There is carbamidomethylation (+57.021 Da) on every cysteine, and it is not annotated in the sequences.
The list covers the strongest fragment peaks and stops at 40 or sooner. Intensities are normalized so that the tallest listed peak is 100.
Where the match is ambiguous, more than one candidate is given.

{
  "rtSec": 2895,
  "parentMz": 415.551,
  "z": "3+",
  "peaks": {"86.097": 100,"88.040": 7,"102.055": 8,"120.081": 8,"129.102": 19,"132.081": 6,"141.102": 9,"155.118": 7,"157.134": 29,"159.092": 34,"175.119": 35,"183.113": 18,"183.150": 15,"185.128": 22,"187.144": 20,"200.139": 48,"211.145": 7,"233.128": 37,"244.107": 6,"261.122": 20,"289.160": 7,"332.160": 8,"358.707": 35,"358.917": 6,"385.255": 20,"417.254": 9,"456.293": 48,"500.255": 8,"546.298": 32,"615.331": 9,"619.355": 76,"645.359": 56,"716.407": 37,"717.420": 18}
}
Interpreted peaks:
175.119,y1 +R
289.160,y2 +N
417.254,y3 +K
546.298,y4 +E
645.359,y5 +V
500.255,y8-H2O++
200.139,a2
86.097,imm. L/I
102.055,imm. E
159.092,imm. W
Candidate: NIEGWVEKNR
Conf.: very high
Molecular formula: C54H85N17O17; Theoretical neutral mass: 1243.6309 Da; Explained intensity: 41%; Bonds covered: 5 of 9; Measured neutral mass: 1243.631 Da
Apparently also in the isolation window: IPYAPIR [z=2] - b2 211.145, y3 385.255, y4 456.293, y5 619.355, y6 716.407

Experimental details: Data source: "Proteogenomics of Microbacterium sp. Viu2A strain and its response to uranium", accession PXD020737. Organism(s): Microbacterium sp. Sample conditions: strain: Viu2A. Digestion: trypsin. MS used: Q Exactive HF.